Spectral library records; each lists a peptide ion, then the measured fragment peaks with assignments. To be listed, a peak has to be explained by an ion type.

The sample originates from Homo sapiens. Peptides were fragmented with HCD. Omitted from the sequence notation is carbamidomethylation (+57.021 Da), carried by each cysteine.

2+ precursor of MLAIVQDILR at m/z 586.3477
mass=1040.64;height=5 (y9)
mass=927.56;height=82 (y8)
mass=856.52;height=37 (y7)
mass=743.44;height=63 (y6)
mass=644.37;height=23 (y5)
mass=516.31;height=10 (y4)
mass=401.29;height=5 (y3)
mass=316.17;height=41 (b3)
mass=245.13;height=54 (b2)
mass=217.14;height=100 (a2)
mass=213.16;height=3 (int(IV))
mass=185.13;height=11 (int(LA))
mass=175.12;height=13 (y1)
mass=157.13;height=13 (int(LA-CO))
mass=104.05;height=27 (Imm-M)
mass=86.10;height=59 (Imm-L/I)
mass=84.05;height=2 (Imm-Q-NH3)
Estimated probability: 0.99

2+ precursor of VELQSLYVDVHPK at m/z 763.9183
mass=1185.64;height=11 (y10)
mass=1057.57;height=63 (y9)
mass=970.54;height=41 (y8)
mass=857.46;height=100 (y7)
mass=694.39;height=54 (y6)
mass=595.32;height=41 (y5)
mass=480.30;height=43 (y4)
mass=451.23;height=7 (int(VDVH))
mass=381.23;height=26 (y3)
mass=363.22;height=12 (y3-H2O)
mass=244.17;height=52 (y2)
mass=242.15;height=7 (int(LQ))
mass=235.12;height=7 (int(HP))
mass=229.12;height=11 (b2)
mass=226.16;height=5 (y2-H2O)
mass=201.13;height=31 (a2)
mass=136.08;height=11 (Imm-Y)
mass=110.07;height=9 (Imm-H)
Estimated probability: 0.99

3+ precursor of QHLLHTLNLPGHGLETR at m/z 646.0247
mass=1093.58;height=15 (y10)
mass=1070.63;height=5 (b9)
mass=979.54;height=5 (y9)
mass=940.51;height=7 (b8-NH3)
mass=939.52;height=7 (b8-H2O)
mass=866.45;height=100 (y8)
mass=779.44;height=4 (y14²⁺)
mass=769.40;height=18 (y7)
mass=722.89;height=20 (y13²⁺)
mass=714.38;height=5 (y13-NH3²⁺)
mass=713.89;height=5 (y13-H2O²⁺)
mass=712.38;height=5 (y6)
mass=654.36;height=6 (y12²⁺)
mass=640.35;height=54 (parent-NH3³⁺)
mass=640.02;height=19 (parent-H2O³⁺)
mass=575.32;height=37 (y5)
mass=527.30;height=7 (b9-NH3²⁺)
mass=490.27;height=4 (y9²⁺)
mass=479.27;height=4 (b8²⁺)
mass=470.76;height=27 (b8-NH3²⁺)
mass=470.27;height=40 (b8-H2O²⁺)
mass=433.73;height=42 (y8²⁺)
mass=413.73;height=4 (b7-NH3²⁺)
mass=379.21;height=7 (b3)
mass=362.19;height=20 (b3-NH3)
mass=361.20;height=4 (b3-H2O)
mass=356.70;height=34 (y6²⁺)
mass=276.17;height=23 (y2)
mass=266.13;height=5 (b2)
mass=251.15;height=6 (int(HL))
mass=249.10;height=35 (b2-NH3)
mass=248.12;height=7 (b2-H2O)
mass=239.12;height=3 (int(HT))
mass=223.16;height=3 (int(HL-CO))
mass=221.10;height=3 (int(HT-H2O))
mass=175.12;height=4 (y1)
mass=110.07;height=24 (Imm-H)
Estimated probability: 0.99